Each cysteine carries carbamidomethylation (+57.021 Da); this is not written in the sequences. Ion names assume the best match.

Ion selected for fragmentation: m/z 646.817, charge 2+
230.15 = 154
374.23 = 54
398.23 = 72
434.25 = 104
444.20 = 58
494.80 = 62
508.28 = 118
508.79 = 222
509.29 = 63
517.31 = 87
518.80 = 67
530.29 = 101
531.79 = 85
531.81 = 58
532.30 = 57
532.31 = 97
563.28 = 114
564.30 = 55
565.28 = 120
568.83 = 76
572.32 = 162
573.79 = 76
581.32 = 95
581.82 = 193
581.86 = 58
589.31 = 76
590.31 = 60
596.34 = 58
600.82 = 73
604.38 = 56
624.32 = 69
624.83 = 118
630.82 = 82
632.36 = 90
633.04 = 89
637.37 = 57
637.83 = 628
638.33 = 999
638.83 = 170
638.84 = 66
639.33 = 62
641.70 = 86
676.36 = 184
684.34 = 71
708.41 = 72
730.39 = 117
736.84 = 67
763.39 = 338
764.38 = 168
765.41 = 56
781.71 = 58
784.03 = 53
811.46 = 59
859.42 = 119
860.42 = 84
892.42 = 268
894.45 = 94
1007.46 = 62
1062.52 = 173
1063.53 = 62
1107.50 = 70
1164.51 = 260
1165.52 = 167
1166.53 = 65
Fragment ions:
637.83: prec-H2O 2+
763.39: y6
892.42: y7
1164.51: y10
676.36: y5
764.38: y6 13C
1165.52: y10 13C
572.32: b10 2+
859.42: b8
508.28: b9 2+
730.39: b7
563.28: y4
434.25: y3
530.29: b5
860.42: b8 13C
589.31: a6
1107.50: y9
564.30: y4 13C
Sequences that fit: {"KGTNESLERQM": "confident, 99%"}
Mods: none
Calculated mass: 1291.6190 Da
Matched intensity: 40%
Cleavages seen: 9 of 10
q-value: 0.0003
Specificity: one end was not made by the enzyme
Order taken from the database: T3-N4

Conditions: The sample was taken from Homo sapiens. Sample details: material: neural retina; clinical group: healthy (no visual impairment). Digestion protease: chymotrypsin. MS/MS acquired on timsTOF Pro 2. Fragment masses are of low resolution, good to about 0.5 m/z.